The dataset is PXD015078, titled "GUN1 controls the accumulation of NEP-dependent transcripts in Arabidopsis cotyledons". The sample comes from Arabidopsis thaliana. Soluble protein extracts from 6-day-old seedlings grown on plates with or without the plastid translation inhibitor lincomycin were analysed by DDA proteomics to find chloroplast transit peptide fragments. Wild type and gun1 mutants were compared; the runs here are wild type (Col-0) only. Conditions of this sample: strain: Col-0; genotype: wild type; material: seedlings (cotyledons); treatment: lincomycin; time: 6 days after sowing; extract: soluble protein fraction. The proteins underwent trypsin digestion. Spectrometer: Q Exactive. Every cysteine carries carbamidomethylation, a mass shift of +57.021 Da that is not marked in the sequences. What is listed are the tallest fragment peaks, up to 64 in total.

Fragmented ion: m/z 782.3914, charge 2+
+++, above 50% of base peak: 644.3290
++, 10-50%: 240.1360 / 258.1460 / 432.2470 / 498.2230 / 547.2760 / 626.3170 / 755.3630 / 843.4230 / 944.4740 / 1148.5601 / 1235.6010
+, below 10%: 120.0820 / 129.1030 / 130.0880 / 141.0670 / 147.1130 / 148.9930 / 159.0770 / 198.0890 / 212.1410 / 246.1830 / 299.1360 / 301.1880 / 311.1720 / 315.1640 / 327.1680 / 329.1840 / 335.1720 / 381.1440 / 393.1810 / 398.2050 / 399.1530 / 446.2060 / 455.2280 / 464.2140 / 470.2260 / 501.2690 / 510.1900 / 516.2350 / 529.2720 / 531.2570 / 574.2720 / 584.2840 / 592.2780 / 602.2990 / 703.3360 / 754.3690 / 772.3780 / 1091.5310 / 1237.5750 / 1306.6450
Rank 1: GTVASGFTAQPN[Deamidated]GEVK
Posterior probability: 0.99
Alternatives: n/a
Error: +6.8 ppm
Intensity explained: 89%
Bond coverage: 13 of 15
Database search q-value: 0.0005
Precursor neutral mass: 1562.768 Da
Order taken from the database: G1-T2, G13-E14
Matched peaks: 120.0820 (Imm-F); 129.1030 (y1-H2O); 130.0880 (y1-NH3); 141.0670 (b2-H2O); 147.1130 (y1); 159.0770 (b2); 240.1360 (b3-H2O); 246.1830 (y2); 258.1460 (b3); 301.1880 (a4); 311.1720 (b4-H2O); 329.1840 (b4); 393.1810 (int SGFT); 398.2050 (b5-H2O); 399.1530 (int PN[Deamidated]GE); 432.2470 (y4); 455.2280 (b6-H2O); 498.2230 (int PN[Deamidated]GEV); 529.2720 (y5-H2O); 547.2760 (y5); 602.2990 (b7-H2O); 626.3170 (y6-H2O); 644.3290 (y6); 703.3360 (b8-H2O); 754.3690 (y7-H2O); 755.3630 (y7-NH3); 772.3780 (y7); 843.4230 (y8); 944.4740 (y9); 1091.5310 (y10); 1148.5601 (y11); 1235.6010 (y12); 1306.6450 (y13)